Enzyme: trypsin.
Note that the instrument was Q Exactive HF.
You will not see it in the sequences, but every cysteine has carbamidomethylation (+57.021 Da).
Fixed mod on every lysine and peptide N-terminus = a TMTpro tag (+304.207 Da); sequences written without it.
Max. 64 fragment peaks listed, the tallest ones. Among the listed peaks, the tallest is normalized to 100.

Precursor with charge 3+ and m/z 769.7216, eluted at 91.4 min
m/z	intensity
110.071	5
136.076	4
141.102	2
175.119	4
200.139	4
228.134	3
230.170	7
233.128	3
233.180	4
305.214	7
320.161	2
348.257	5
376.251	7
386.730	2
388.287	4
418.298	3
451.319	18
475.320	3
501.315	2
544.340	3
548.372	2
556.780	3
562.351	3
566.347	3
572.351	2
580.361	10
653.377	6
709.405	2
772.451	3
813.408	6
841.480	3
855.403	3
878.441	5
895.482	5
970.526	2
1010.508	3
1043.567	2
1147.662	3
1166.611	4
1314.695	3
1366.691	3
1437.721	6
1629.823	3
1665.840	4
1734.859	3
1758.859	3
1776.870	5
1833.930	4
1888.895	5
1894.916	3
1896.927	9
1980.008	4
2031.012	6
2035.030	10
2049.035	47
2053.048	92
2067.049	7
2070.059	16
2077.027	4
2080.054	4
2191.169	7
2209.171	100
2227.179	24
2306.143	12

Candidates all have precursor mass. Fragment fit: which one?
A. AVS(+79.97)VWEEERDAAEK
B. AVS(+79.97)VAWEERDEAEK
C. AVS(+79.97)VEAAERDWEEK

Candidate C. Series b and y, matched ions: 5 for A, 6 for B and 11 for C.

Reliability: near certain
Fragment ions: 451.319: y1; 580.361: y2; 376.251: b1; 305.214: whole tag; 1437.721: y9; 895.482: y4; 348.257: a1; 1833.930: y13-H3PO4; 1665.840: y11; 1166.611: y6; 1734.859: y12-H3PO4; 544.340: b3-H3PO4; 562.351: y2-H2O; 475.320: b2; 772.451: b5-H3PO4; 1010.508: y5; 1366.691: y8; 1629.823: b12-H3PO4; 855.403: b12-H2O²⁺; 1314.695: b10-H3PO4; 1758.859: b13-H3PO4; 709.405: y3; 1043.567: b8-H3PO4